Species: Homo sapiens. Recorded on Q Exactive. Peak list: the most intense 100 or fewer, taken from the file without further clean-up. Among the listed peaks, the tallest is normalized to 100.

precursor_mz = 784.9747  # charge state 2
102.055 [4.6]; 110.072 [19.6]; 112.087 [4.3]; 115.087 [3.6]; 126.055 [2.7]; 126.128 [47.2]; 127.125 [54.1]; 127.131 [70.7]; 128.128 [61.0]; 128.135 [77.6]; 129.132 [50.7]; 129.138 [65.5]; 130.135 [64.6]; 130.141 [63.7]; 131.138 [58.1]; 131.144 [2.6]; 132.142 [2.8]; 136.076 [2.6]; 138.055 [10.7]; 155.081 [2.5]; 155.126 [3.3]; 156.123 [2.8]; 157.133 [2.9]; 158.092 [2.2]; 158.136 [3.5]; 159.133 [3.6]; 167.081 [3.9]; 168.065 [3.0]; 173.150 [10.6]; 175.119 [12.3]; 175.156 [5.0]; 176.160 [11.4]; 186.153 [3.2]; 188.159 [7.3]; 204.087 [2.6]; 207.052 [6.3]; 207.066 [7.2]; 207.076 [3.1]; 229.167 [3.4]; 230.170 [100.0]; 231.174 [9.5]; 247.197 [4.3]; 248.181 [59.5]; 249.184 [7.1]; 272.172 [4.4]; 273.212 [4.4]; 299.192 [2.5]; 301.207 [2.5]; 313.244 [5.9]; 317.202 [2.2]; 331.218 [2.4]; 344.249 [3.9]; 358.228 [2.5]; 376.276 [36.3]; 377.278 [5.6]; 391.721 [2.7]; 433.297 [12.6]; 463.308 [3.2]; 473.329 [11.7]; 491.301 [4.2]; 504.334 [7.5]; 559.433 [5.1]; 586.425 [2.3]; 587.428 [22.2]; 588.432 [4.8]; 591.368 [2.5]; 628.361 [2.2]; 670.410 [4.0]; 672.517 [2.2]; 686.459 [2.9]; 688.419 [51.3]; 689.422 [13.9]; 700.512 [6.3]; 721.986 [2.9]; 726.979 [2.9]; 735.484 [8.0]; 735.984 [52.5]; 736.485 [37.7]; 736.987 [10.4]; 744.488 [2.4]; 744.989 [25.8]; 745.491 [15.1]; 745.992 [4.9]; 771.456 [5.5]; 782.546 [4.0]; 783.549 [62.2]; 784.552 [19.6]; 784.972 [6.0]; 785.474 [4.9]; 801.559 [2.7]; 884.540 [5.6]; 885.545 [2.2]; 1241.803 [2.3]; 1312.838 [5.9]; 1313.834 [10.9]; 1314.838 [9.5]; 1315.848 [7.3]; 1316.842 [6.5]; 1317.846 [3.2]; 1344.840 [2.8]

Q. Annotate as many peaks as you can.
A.
mz,ion
126.13,reporter ion
127.13,reporter ion
127.13,reporter ion
128.13,reporter ion
128.14,reporter ion
129.13,reporter ion
129.14,reporter ion
130.14,reporter ion
130.14,reporter ion
131.14,reporter ion
131.14,reporter ion
132.14,reporter ion 13C
230.17,cleaved tag
231.17,cleaved tag 13C
376.28,y1
377.28,y1 13C
433.30,y2
504.33,y3
559.43,a1
587.43,b1
588.43,b1 13C
591.37,y4
670.41,y5-H2O
672.52,a2
688.42,y5
689.42,y5 13C
700.51,b2
735.98,precursor-H3PO4++
736.49,precursor-H3PO4++ 13C
736.99,precursor-H3PO4++ 13C2
771.46,y6-H3PO4
784.97,precursor++
785.47,precursor++ 13C
884.54,y7-H3PO4
885.55,y7-H3PO4 13C

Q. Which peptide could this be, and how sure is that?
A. (tmt)-K(tmt)LT(ph)PSAGK(tmt) (firm, 98%)

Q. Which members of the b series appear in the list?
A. b1 and b2.

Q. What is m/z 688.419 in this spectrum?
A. m/z 688.419 is due to y5, that is, the last 5 residues (PSAGK), charge 1+.

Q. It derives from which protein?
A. Proliferation marker protein Ki-67 (MKI67, P46013), residues 1165 to 1172.

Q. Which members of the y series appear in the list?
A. y1, y2, y3, y4 and y5.